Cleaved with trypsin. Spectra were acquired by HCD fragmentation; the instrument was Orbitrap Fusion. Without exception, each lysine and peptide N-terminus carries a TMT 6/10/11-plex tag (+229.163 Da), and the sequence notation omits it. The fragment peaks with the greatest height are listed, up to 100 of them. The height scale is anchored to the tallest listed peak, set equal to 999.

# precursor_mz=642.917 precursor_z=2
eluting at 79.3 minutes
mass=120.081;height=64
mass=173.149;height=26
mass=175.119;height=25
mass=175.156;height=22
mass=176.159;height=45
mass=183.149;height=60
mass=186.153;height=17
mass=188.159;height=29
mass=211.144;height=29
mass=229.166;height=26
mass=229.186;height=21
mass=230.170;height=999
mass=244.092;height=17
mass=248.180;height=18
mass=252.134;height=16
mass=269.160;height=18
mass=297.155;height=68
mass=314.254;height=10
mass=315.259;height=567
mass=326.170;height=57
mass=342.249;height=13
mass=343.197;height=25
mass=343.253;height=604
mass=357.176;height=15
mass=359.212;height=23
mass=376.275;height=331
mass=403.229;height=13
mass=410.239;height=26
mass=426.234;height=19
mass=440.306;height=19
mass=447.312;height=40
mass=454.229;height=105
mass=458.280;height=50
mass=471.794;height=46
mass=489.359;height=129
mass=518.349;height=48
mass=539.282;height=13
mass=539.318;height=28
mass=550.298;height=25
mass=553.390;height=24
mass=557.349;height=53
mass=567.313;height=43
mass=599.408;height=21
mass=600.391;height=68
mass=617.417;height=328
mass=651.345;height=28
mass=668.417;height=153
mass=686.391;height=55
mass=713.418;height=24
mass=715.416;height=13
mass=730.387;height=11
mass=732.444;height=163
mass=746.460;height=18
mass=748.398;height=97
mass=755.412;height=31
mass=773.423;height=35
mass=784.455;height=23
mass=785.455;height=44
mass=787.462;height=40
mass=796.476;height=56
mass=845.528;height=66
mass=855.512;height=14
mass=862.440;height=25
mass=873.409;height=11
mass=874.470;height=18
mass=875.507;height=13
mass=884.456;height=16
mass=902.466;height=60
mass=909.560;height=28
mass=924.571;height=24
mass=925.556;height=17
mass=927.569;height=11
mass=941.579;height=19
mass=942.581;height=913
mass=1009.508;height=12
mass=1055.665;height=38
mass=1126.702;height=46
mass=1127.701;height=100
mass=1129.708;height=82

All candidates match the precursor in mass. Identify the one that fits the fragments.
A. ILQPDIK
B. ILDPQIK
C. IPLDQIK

IPLDQIK, option C. b and y ions matched to peaks: 7 for A, 9 for B and 13 for C.

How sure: 0.99
Annotation: 183.149 -> internal-PL-CO, 211.144 -> internal-PL, 230.170 -> cleaved tag, 244.092 -> internal-DQ, 315.259 -> a1+, 326.170 -> internal-PLD, 343.253 -> b1+, 357.176 -> internal-LDQ, 376.275 -> y1+, 440.306 -> b2+, 454.229 -> internal-PLDQ, 471.794 -> y6++, 489.359 -> y2+, 553.390 -> b3+, 567.313 -> internal-PLDQI, 599.408 -> y3-H2O+, 600.391 -> y3-NH3+, 617.417 -> y3+, 668.417 -> b4+, 715.416 -> y4-NH3+, 732.444 -> y4+, 796.476 -> b5+, 845.528 -> y5+, 909.560 -> b6+, 924.571 -> y6-H2O+, 925.556 -> y6-NH3+, 942.581 -> y6+